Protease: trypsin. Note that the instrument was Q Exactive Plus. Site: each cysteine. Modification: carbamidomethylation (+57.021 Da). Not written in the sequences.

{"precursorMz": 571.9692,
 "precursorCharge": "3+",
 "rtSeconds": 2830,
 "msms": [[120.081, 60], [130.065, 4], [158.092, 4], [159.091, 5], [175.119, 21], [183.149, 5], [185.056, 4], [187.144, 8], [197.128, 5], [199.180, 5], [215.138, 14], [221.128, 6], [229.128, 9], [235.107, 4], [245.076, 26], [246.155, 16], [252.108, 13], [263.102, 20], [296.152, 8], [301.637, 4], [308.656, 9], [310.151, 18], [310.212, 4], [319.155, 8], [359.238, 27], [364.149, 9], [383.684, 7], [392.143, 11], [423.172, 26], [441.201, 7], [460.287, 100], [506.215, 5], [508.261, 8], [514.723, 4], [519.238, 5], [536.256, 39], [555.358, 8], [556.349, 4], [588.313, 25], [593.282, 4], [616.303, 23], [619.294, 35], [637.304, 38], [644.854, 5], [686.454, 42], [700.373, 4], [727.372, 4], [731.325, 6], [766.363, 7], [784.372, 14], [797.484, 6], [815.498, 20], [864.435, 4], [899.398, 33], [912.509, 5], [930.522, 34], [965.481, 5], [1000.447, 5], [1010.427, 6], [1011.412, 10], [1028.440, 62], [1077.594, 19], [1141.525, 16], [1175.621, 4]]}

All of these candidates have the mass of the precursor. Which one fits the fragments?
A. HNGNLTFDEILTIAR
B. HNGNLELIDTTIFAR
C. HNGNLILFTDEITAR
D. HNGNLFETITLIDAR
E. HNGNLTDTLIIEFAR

A, HNGNLTFDEILTIAR. Matched b and y ions: 18 for A, 5 for B, 6 for C, 5 for D and 8 for E.

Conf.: 99%
Fragment annotation: y1 +R at 175.119 | y2 +A at 246.155 | y3 +I at 359.238 | y4 +T at 460.287 | y6 +IL at 686.454 | y7 +E at 815.498 | y8 +D at 930.522 | y9 +F at 1077.594 | b2 +HN at 252.108 | b4 +GN at 423.172 | b5 +L at 536.256 | b6 +T at 637.304 | b6^2 at 319.155 | b7 +F at 784.372 | b8 +D at 899.398 | b9 +E at 1028.440 | b9^2 at 514.723 | b10 +I at 1141.525 | y1-NH3 at 158.092 | y2-NH3 at 229.128 | y5-H2O at 555.358 | y5-NH3 at 556.349 | y7-H2O at 797.484 | y8-H2O at 912.509 | b6-H2O at 619.294 | b6-H2O^2 at 310.151 | b7-H2O at 766.363 | b7-H2O^2 at 383.684 | b8-H2O^2 at 441.201 | b9-H2O at 1010.427 | b9-NH3 at 1011.412 | b9-NH3^2 at 506.215 | a5 at 508.261 | a9 at 1000.447 | int. LT-CO at 187.144 | int. LT-H2O at 197.128 | int. LT at 215.138 | int. FD-CO at 235.107 | int. DE at 245.076 | int. FD at 263.102 | int. TFD at 364.149 | int. FDE at 392.143 | imm. F at 120.081